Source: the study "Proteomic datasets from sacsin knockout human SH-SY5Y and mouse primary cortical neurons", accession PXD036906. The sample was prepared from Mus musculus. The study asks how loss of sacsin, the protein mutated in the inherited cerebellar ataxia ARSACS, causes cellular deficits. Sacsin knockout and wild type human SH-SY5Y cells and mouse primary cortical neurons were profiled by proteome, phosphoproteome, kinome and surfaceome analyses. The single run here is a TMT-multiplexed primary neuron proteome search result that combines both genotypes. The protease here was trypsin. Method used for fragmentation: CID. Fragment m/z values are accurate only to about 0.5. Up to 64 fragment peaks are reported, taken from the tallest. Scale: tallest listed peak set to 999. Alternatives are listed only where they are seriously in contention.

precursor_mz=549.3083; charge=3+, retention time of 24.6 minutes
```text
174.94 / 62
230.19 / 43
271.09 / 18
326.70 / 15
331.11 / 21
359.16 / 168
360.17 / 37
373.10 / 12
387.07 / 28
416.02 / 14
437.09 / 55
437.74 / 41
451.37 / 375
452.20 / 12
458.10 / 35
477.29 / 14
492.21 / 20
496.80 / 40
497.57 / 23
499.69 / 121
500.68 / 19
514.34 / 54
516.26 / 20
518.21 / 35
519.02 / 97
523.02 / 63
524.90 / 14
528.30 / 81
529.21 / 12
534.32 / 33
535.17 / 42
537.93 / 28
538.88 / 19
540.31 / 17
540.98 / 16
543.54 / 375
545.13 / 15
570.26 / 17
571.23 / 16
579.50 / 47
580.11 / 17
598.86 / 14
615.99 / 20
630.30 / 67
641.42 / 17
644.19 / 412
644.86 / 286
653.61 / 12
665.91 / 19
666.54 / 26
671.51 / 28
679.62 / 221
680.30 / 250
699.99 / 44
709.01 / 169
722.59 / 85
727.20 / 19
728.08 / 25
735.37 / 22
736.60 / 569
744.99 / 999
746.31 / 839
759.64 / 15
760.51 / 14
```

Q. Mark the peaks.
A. 174.94 is y(1), 744.99 is y(6), 615.99 is y(8)^2+, 451.37 is b(4)^2+, 499.69 is b(5)^2+, 680.30 is b(8)^2+, 736.60 is b(9)^2+, 331.11 is a(1), 359.16 is y(3) or b(1), 644.19 is y(9)^2+ or b(7)^2+, 543.54 is parent-H2O^3+

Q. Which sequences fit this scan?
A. (tmt)-EGQK(tmt)PC(cam)EALR [very high]

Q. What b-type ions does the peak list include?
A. b4, b5, b8 and b9.

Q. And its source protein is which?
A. Calcium/calmodulin-dependent protein kinase kinase 2 (Camkk2, Q8C078), residues 28 to 37.

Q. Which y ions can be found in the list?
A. y1, y6 and y8.

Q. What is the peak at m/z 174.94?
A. m/z 174.94 corresponds to y(1), i.e. the last residue (R), charge 1+.